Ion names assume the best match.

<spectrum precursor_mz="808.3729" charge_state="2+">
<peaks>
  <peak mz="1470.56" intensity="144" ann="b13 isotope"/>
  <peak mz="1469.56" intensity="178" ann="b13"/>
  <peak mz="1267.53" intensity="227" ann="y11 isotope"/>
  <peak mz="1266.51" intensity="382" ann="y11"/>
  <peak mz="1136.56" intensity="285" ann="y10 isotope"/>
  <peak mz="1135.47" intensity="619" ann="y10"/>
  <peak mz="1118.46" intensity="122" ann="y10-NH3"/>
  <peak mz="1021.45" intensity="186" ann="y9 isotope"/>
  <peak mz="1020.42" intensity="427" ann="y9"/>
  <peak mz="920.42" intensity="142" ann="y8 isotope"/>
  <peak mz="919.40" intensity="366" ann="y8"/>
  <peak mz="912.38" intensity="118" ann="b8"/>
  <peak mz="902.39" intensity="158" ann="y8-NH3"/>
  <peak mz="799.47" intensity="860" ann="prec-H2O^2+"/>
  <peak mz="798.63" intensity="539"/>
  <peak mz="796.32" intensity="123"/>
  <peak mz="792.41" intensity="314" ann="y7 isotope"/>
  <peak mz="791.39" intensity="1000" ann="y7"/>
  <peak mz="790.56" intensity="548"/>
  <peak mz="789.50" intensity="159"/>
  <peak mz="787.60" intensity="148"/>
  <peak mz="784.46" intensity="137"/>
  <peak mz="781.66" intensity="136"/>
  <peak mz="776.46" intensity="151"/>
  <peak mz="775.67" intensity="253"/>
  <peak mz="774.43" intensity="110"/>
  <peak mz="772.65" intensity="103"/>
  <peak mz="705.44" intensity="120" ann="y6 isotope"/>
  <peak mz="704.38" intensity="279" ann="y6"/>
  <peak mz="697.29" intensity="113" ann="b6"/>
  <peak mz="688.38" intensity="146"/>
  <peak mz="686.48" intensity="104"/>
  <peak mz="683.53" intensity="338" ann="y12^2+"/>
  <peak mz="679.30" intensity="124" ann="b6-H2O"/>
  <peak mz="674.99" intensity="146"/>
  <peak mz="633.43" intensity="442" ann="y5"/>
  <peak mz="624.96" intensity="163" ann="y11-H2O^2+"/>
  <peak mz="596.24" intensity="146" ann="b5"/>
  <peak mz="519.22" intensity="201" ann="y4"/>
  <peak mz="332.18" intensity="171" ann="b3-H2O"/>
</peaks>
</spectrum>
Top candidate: YSVMDTQSANC(+57.02)VIK
Probability correct: 99%
Runners-up: none
Mods: carbamidomethylation on C11
Theoretical neutral mass: 1614.7382 Da
Mass error: -4.3 ppm
Share of listed intensity explained: 73%
Backbone bonds with an ion: 10 of 13
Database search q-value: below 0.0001
Organism: Magallana gigas
Measured neutral mass: 1614.731 Da
Stretches of unproven order: Y1-S2, C11-I13

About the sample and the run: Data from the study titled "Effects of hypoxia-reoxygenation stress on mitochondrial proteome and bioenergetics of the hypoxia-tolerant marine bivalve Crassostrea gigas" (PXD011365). The sample is from Magallana gigas. Recorded for this sample: material: gill mitochondria; extract: phosphoprotein-enriched mitochondrial proteins. Protein cleavage by trypsin. Fragments were measured at unit resolution, so match them within 0.5 m/z.